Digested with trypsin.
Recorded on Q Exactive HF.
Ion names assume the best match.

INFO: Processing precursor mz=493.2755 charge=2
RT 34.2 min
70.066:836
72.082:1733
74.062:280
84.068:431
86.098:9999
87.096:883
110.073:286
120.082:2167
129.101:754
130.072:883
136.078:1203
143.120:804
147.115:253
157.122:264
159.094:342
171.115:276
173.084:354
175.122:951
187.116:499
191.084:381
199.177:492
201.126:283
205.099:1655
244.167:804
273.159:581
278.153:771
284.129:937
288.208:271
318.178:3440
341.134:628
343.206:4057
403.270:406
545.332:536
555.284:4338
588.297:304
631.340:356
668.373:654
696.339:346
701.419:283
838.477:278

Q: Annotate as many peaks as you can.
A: [(86.098, "L/I immonium"), (555.284, "y5"), (343.206, "y3"), (318.178, "b3"), (120.082, "F immonium"), (205.099, "b2"), (175.122, "y1"), (70.066, "P immonium"), (278.153, "y5++"), (668.373, "y6"), (838.477, "y8")]

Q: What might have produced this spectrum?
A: FGLLPDPAR (confidence 99%)

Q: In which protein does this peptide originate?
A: Transcription-repair-coupling factor (mfd, P30958), residues 1050 to 1058.

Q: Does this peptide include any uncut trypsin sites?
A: None were missed.

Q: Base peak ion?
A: The ion L/I immonium accounts for m/z 86.098: the immonium ion of leucine or isoleucine.

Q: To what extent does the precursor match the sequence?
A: The theoretical value, m/z 493.2769, yields a relative error of -2.9 ppm.